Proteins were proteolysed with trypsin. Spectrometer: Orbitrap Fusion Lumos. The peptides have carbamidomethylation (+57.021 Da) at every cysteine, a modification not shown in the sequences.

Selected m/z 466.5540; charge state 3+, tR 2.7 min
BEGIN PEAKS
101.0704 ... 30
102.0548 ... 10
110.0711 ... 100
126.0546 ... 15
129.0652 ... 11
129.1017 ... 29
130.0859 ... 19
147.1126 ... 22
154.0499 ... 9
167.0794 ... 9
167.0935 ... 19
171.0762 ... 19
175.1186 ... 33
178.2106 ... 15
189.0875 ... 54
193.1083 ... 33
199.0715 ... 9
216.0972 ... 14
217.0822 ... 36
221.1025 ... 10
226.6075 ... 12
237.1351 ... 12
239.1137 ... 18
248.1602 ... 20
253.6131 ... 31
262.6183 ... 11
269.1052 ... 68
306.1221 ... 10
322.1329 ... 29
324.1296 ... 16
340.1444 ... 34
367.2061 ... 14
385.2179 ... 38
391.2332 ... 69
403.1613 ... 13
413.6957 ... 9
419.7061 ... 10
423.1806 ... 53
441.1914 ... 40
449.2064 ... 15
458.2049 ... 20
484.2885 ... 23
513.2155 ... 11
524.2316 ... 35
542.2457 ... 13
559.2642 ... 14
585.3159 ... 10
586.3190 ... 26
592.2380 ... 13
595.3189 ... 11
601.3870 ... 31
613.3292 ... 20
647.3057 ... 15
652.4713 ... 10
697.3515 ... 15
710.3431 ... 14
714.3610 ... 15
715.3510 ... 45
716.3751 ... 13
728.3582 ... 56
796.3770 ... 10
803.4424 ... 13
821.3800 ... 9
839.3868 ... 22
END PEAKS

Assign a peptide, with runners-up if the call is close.
1. HMATTQDEVHTK [99%]

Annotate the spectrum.
110.07 → imm. H
269.11 → b2
728.36 → y6
423.18 → b4-H2O
441.19 → b4
385.22 → y3
524.23 → b5-H2O
340.14 → b3
101.07 → imm. Q
322.13 → b3-H2O
129.10 → y1-H2O
484.29 → y4
839.39 → y7-NH3
147.11 → y1
248.16 → y2
613.33 → y5
130.09 → y1-NH3
239.11 → internal HT
710.34 → y6-H2O
367.21 → y3-H2O
542.25 → b5
237.14 → internal VH
595.32 → y5-H2O
262.62 → b5-H2O²⁺
419.71 → y7-H2O²⁺
221.10 → b4²⁺
102.05 → imm. E

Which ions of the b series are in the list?
b2, b3, b4 and b5.

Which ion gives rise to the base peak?
m/z 110.0711, ion imm. H, the immonium ion of histidine.